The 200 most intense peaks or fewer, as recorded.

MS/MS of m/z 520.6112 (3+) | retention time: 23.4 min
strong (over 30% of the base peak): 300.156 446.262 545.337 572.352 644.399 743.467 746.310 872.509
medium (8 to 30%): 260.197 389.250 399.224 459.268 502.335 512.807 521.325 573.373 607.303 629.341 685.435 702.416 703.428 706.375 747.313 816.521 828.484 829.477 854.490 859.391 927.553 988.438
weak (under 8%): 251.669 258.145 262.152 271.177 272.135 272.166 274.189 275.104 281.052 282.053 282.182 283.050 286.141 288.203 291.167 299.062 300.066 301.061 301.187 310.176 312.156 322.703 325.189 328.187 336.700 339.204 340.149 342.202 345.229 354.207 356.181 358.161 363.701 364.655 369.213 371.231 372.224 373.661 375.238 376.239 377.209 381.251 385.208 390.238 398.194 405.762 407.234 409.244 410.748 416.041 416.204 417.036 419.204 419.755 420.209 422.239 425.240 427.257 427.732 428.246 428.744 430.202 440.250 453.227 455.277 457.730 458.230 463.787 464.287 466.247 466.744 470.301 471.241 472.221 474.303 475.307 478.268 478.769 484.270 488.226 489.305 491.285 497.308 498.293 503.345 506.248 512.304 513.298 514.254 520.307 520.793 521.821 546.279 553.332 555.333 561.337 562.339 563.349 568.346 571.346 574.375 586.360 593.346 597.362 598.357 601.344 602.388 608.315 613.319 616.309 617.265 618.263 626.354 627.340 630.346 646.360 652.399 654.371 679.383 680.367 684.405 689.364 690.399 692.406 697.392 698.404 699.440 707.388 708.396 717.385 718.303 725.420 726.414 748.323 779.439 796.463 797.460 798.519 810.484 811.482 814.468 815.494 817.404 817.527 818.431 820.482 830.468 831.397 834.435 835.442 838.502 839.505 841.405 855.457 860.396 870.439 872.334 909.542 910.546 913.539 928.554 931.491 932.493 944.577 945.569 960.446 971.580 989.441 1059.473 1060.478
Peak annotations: 272.135 is b2, 363.701 is b6(2+), 377.209 is y3, 419.204 is b3, 420.209 is b3 isotope, 427.732 is b7(2+), 457.730 is y8-NH3(2+), 458.230 is y8-NH3(2+) isotope, 466.247 is y8(2+), 506.248 is y4, 601.344 is a5, 607.303 is y5, 629.341 is b5, 630.346 is b5 isotope, 706.375 is y6, 817.404 is y7-NH3, 834.435 is y7, 835.442 is y7 isotope, 931.491 is y8, 932.493 is y8 isotope
Sequences that fit:
1. DRFPLPQVTETTR [0.70]
2. another sequence or form [0.30]
Neutral mass: 1558.812 Da

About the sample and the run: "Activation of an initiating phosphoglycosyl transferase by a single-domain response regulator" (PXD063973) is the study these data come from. Derived from Myxococcus xanthus DK 1622. Sample conditions: strain: DK1622 background; material: cells. The protease used was trypsin. Instrument used: Orbitrap Exploris 480. Fragmentation used: HCD.